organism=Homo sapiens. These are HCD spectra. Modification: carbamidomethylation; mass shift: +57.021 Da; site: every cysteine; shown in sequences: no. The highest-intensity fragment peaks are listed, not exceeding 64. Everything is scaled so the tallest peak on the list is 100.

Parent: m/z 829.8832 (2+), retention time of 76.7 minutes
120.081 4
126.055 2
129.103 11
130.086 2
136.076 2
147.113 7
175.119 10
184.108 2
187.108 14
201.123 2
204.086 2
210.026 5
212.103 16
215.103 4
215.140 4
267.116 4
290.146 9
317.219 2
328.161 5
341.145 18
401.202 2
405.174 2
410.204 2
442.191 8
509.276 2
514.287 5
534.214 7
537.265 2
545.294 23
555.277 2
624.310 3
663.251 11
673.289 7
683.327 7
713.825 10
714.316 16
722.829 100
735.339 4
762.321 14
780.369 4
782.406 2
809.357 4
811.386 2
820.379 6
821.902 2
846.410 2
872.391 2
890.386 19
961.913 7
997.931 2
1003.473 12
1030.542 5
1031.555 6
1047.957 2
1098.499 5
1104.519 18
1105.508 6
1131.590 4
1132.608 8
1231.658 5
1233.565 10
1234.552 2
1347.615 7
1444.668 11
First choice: DVPNETLQVEEDDR
ID confidence: 0.99
Modifications: none
Formula: C67H107N19O30
Theoretical neutral mass: 1657.7431 Da
Backbone bonds with an ion: 12 of 13
Protein: Importin-7 (IPO7, O95373)
Position in protein: 239-252
Residues the ladder does not order: D1-V2
Fragment ions:
  175.119 y1
  290.146 y2
  405.174 y3
  534.214 y4
  663.251 y5
  762.321 y6
  890.386 y7
  1003.473 y8
  1104.519 y9
  1233.565 y10
  1347.615 y11
  1444.668 y12
  722.829 y12 2+
  215.103 b2
  872.391 y7-H2O
  713.825 y12-H2O 2+
  714.316 y12-NH3 2+
  187.108 a2
  184.108 internal-PN-CO
  212.103 internal-PN
  215.140 internal-TL
  341.145 internal-PNE
  442.191 internal-PNET
  555.277 internal-PNETL